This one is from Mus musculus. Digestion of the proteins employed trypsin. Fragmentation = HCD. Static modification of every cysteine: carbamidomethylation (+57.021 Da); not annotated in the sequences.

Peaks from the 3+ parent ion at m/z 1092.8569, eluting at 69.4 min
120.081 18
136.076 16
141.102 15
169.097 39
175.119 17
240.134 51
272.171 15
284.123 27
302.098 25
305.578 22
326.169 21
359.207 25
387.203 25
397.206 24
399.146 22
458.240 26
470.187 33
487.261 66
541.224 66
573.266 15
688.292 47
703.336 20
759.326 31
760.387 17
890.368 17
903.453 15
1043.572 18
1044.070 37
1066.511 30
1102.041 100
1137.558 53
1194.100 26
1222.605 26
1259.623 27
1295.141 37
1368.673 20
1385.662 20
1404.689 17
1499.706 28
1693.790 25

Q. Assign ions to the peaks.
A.
- 120.08: immonium F
- 136.08: immonium Y
- 141.10: int PA-CO
- 169.10: int PA
- 175.12: y1+
- 240.13: int PAA
- 272.17: y2+
- 284.12: int DPA
- 302.10: b3+
- 326.17: int PLD
- 359.21: y3+
- 387.20: int PAAF
- 397.21: int APLD
- 399.15: b4+
- 458.24: int PAAFA
- 470.19: b5+
- 487.26: y4+
- 541.22: b6+
- 688.29: b7+
- 703.34: y6+
- 759.33: b8+
- 890.37: b9+
- 903.45: y8+
- 1066.51: y9+
- 1102.04: y20++
- 1137.56: y21++
- 1194.10: y22++
- 1222.61: y11+
- 1259.62: y23++
- 1295.14: y24++
- 1368.67: y25++
- 1385.66: y12+
- 1499.71: y13+
- 1693.79: y15+

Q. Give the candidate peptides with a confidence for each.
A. ADDPAAFAMLAPLDALGHNYGVYTVTDQSPR (confidence 99%)

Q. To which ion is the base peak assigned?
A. The peak at m/z 1102.041 belongs to y20++, i.e. the last 20 residues (PLDALGHNYGVYTVTDQSPR), charge 2+.